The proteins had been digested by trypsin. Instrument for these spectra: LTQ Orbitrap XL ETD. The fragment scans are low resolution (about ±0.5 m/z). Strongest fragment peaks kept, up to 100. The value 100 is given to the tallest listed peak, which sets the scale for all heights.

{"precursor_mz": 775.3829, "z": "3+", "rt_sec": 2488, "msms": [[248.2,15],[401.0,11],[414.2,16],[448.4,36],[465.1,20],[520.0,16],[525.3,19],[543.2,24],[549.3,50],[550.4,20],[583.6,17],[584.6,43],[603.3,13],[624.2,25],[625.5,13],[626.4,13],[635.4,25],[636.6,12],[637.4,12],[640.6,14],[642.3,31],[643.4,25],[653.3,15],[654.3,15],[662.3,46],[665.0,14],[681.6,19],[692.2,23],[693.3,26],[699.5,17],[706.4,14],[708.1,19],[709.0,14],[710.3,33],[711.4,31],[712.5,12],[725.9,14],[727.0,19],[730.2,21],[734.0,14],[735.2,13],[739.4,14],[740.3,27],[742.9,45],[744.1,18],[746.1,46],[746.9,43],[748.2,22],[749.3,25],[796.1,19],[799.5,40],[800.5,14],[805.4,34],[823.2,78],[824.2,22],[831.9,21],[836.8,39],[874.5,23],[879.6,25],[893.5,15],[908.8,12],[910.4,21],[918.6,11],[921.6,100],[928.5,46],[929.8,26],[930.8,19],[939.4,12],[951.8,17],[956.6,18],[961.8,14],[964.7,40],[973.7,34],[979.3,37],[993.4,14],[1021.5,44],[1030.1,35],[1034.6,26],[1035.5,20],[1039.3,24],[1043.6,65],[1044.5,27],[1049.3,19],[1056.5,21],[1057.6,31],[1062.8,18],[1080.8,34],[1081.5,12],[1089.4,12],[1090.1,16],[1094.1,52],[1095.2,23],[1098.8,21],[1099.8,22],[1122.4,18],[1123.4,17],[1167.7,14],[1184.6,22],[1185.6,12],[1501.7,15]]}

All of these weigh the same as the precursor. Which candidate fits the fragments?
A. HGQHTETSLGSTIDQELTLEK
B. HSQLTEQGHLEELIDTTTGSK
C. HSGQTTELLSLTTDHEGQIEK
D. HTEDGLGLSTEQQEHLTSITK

D; HTEDGLGLSTEQQEHLTSITK. Matched b and y ions: 3 for A, 7 for B, 8 for C and 24 for D.

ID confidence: 0.99
Assigned peaks: y2 (248.2) | y4 (448.4) | y5 (549.3) | y6 (662.3) | y7 (799.5) | y8 (928.5) | y9 (1056.5) | y10 (1184.6) | y12²⁺ (708.1) | y13 (1501.7) | y15²⁺ (836.8) | y17²⁺ (921.6) | y18²⁺ (979.3) | y19²⁺ (1043.6) | y20²⁺ (1094.1) | b6 (653.3) | b7 (710.3) | b9 (910.4) | b15²⁺ (831.9) | b19²⁺ (1039.3) | b20²⁺ (1089.4) | b7-H2O (692.2) | b8-H2O (805.4) | b16-H2O²⁺ (879.6) | b18-H2O²⁺ (973.7) | b19-H2O²⁺ (1030.1) | b4-H2O or y8²⁺ (465.1) | b8 or b15-H2O²⁺ (823.2) | y5+i (550.4) | y7+i (800.5) | y10+i (1185.6)